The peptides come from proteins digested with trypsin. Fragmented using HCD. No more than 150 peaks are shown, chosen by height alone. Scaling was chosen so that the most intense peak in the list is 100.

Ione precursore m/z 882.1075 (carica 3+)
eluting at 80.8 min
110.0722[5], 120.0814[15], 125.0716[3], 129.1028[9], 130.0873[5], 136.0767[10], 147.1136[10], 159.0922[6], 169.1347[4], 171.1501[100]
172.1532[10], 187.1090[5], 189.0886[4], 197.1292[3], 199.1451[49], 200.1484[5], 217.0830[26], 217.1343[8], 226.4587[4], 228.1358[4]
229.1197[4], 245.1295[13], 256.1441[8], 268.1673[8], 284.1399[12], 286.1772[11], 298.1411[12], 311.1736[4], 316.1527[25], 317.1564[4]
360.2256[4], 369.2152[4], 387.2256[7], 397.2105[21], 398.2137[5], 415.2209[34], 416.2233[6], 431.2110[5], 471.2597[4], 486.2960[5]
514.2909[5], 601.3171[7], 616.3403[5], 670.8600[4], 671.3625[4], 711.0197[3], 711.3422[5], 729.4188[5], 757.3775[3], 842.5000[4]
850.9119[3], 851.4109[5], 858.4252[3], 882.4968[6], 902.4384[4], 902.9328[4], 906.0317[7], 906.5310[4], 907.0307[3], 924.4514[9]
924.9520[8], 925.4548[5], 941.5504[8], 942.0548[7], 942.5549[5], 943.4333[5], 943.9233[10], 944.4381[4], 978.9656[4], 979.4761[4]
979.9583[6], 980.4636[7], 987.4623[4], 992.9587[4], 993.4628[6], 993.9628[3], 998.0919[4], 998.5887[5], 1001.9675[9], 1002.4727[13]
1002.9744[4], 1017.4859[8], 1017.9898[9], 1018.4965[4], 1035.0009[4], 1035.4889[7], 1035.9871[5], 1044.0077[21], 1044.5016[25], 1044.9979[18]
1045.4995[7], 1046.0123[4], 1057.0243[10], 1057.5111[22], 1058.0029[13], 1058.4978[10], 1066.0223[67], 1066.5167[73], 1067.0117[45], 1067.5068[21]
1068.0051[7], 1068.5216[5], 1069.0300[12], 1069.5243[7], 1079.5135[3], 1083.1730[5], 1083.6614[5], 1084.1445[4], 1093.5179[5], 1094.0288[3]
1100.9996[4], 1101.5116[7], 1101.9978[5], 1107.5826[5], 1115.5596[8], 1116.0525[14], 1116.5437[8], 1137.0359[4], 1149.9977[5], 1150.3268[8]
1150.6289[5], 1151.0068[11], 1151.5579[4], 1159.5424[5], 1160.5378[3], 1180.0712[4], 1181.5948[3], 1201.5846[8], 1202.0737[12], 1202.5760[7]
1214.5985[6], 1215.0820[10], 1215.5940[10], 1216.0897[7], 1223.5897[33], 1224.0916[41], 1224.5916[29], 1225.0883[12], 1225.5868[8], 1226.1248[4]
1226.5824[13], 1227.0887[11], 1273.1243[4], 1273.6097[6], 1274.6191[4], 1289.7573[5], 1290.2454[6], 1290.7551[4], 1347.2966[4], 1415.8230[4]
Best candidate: VVSEVPWFGIEQEYTLLQQNVK with a potassium ion in place of a proton (+37.956 Da); the site is not settled (prob. 90%)
Marked peaks: immonium F = 120.08, y1-H2O = 129.10, y1-NH3 = 130.09, immonium Y = 136.08, y1 = 147.11, immonium W = 159.09, internal VP-CO = 169.13, a2 = 171.15, a2 M+1 = 172.15, internal VS = 187.11, internal SE-CO = 189.09, internal VP = 197.13, b2 = 199.15, b2 M+1 = 200.15, internal SE = 217.08, internal EV = 229.12, internal PW-CO = 256.14, b3-H2O = 268.17, internal PW = 284.14, b3 = 286.18, internal VSE-H2O = 298.14, internal VSE = 316.15, internal VSE M+1 = 317.16, y3 = 360.23, a4 = 387.23, b4-H2O = 397.21, b4-H2O M+1 = 398.21, b4 = 415.22, b4 M+1 = 416.22, internal PWF = 431.21, y4-NH3 = 471.26, a5 = 486.30, b5 = 514.29, internal PWFGI = 601.32, y5 = 616.34, y6 = 729.42, y7 = 842.50, y14²⁺ = 850.91, y14²⁺ M+1 = 851.41, y15²⁺ = 924.45, y15²⁺ M+1 = 924.95, y15²⁺ M+2 = 925.45, y16²⁺ = 1017.49, y16²⁺ M+1 = 1017.99, y16²⁺ M+2 = 1018.50, y17-H2O²⁺ = 1057.02, y17-NH3²⁺ = 1057.51, y17²⁺ = 1066.02, y17²⁺ M+1 = 1066.52, y17²⁺ M+2 = 1067.01, y17²⁺ M+3 = 1067.51, y18²⁺ = 1115.56, y18²⁺ M+1 = 1116.05, y19²⁺ = 1180.07, y20-H2O²⁺ = 1214.60, y20-NH3²⁺ = 1215.08, y20-NH3²⁺ M+1 = 1215.59, y20-NH3²⁺ M+2 = 1216.09, y20²⁺ = 1223.59, y20²⁺ M+1 = 1224.09, y20²⁺ M+2 = 1224.59, y20²⁺ M+3 = 1225.09, y21²⁺ = 1273.12, y10 = 1273.61, y10 M+1 = 1274.62